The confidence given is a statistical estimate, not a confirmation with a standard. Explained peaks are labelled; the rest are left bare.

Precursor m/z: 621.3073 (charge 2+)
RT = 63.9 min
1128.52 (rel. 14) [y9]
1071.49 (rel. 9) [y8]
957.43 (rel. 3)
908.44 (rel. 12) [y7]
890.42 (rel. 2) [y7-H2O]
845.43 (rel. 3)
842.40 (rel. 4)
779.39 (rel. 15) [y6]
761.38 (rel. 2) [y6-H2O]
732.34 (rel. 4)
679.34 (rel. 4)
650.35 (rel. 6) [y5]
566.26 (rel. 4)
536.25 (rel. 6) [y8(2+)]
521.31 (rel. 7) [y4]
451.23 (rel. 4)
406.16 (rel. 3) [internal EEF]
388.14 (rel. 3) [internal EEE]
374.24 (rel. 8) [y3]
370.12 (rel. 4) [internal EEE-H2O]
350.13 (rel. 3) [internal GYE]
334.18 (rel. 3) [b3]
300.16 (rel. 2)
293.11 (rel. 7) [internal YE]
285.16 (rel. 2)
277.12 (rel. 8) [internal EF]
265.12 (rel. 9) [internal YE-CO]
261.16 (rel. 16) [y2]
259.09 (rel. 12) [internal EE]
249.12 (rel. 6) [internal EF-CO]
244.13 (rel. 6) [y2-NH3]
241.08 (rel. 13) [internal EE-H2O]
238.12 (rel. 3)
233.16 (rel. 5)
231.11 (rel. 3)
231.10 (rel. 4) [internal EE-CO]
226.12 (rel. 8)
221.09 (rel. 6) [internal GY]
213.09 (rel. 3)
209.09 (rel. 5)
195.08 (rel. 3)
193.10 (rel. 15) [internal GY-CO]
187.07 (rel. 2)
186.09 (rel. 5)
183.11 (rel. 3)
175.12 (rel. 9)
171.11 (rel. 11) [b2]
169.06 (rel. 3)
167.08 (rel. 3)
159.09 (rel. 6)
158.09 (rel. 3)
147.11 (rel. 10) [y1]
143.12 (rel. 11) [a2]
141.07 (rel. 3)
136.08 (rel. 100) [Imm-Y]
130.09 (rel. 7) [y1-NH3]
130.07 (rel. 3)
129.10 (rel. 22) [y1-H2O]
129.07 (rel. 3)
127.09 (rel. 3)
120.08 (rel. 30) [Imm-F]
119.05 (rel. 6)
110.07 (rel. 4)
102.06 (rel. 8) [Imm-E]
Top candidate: LGYEEEFLNK - 99%
Modified residues: none | Molecular formula: C57H84N12O19 | Monoisotopic mass: 1240.5976 Da | Mass error: +2.0 ppm | Backbone bonds with an ion: 9 of 9 | Protein: Bm7328 (Bm7328, A0A0H5S7E8) | Location: 81-90 | Taxon: Brugia malayi

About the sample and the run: Taxonomy: Brugia malayi. The sample: material: microfilariae; time: microfilariae; treatment: PNGase F deglycosylation in 18O water; extract: total tryptic peptides (no enrichment). Proteins were digested with trypsin. Peptides were fragmented with HCD and the spectra were recorded on Q Exactive.